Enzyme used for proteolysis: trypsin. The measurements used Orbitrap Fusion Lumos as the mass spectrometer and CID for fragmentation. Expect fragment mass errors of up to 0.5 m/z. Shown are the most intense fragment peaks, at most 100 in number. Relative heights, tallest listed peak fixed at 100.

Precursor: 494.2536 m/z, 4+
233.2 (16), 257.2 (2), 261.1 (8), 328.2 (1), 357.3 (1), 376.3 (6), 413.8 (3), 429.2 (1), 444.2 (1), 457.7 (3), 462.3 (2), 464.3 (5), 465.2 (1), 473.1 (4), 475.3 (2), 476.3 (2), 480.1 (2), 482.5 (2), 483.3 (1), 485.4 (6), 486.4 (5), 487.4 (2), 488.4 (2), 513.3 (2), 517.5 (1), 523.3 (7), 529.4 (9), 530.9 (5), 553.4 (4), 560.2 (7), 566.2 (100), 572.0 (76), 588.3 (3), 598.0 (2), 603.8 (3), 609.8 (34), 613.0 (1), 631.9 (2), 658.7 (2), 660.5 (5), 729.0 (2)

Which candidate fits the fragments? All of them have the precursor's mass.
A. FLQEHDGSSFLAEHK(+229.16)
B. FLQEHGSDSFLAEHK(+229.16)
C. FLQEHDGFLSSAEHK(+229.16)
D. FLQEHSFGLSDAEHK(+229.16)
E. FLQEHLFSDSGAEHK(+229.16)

B
Ion types: b and y; matched: 16 for A, 18 for B, 15 for C, 12 for D and 14 for E.

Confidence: very high
Peak identities:
m/z 233.2: a2
m/z 257.2: y2 2+
m/z 261.1: b2
m/z 376.3: y1
m/z 413.8: y5 2+
m/z 457.7: b8 2+
m/z 529.4: y12 3+
m/z 530.9: y7 2+
m/z 572.0: y13 3+
m/z 588.3: y8 2+
m/z 609.8: y14 3+
m/z 660.5: y10 2+
m/z 729.0: y11 2+